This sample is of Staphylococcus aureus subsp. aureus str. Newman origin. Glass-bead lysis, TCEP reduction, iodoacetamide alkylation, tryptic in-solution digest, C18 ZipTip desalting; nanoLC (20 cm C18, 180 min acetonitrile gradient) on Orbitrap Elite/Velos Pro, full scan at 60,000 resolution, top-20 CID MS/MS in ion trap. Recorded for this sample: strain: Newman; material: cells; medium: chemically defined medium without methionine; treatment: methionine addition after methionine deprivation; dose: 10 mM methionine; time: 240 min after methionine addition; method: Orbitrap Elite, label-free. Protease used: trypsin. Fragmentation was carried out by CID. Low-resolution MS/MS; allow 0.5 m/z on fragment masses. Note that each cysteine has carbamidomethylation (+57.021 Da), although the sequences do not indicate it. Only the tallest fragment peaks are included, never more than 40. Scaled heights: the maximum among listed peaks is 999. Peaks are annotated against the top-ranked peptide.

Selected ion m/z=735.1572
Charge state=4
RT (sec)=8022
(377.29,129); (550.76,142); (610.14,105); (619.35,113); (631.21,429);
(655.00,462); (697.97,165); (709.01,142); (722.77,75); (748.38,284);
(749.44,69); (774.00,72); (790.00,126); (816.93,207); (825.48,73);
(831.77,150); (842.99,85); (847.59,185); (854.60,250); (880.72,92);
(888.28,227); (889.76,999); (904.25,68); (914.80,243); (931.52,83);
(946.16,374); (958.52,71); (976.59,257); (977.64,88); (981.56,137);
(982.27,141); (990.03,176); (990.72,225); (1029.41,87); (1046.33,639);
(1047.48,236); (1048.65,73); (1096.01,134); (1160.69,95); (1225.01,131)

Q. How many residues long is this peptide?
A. Residues: 26.

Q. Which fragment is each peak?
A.
377.29	y3
550.76	b15+++
619.35	y5
631.21	b17+++
655.00	b18+++
697.97	b19+++
748.38	y6
749.44	y6 M+1
774.00	b21+++
790.00	b14++
825.48	b15++
847.59	y7
854.60	b23+++
880.72	b16-H2O++ or y23+++
888.28	b24+++
889.76	b16++
931.52	b25+++ or y25-H2O+++
946.16	b17++
958.52	y8-H2O
976.59	y8
977.64	y8 M+1
981.56	b18++
1046.33	b19++
1096.01	b20++
1160.69	y10
1225.01	b22++

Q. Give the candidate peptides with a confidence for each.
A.
#1 KGLNIELKPLELTEAQLAEVEELTEK (99%)

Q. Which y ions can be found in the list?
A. y3, y5, y6, y7, y8 and y10.

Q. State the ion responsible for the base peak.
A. Ion b16++ is the peak at m/z 889.76: the first 16 residues (KGLNIELKPLELTEAQ), charge 2+.

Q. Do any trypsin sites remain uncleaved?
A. No cut occurred after K1, so the count is 1.

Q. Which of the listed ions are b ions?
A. b14, b15, b16, b17, b18, b19, b20, b21, b22, b23 and b24.